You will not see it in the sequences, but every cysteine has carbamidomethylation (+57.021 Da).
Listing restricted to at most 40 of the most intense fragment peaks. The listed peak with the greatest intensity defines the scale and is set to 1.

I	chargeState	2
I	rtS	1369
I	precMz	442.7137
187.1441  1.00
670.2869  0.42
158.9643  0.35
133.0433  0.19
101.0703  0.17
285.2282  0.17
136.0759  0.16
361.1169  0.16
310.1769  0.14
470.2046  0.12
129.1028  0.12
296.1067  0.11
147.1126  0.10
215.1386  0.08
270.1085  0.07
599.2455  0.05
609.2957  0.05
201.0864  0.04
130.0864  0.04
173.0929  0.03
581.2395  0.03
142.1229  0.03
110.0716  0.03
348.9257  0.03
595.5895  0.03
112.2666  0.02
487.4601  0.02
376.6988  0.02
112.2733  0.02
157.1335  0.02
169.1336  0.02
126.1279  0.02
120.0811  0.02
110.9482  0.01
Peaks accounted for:
129.1028: y1-H2O
130.0864: y1-NH3
133.0433: imm. C(cam)
136.0759: imm. Y
147.1126: y1
173.0929: int(AE-CO)
187.1441: a2
201.0864: int(AE)
215.1386: b2
310.1769: y2
361.1169: int(AEC)
470.2046: y3
581.2395: y4-H2O
599.2455: y4
670.2869: y5
Peptide matches:
- TLAECYK 99%
PTMs: only the fixed ones
Molecular formula: C38H61N9O13S
Calculated mass: 883.4110 Da
Mass error: +2.1 ppm
Matched intensity: 69%
Bonds covered: 5 of 6
Protein match: Transcription elongation factor GreA (greA, S5ZYJ4)
Position in protein: 110-116
Precursor neutral mass: 883.413 Da
Order not shown by the fragments: T1-L2

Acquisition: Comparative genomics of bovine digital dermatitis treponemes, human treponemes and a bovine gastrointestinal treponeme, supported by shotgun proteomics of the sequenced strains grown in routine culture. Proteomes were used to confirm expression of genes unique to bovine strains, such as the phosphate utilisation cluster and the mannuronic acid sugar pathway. Sample conditions: organism: Treponema pedis; material: cell pellet. Proteolysis: trypsin. The mass spectrometer used for acquisition was Q Exactive.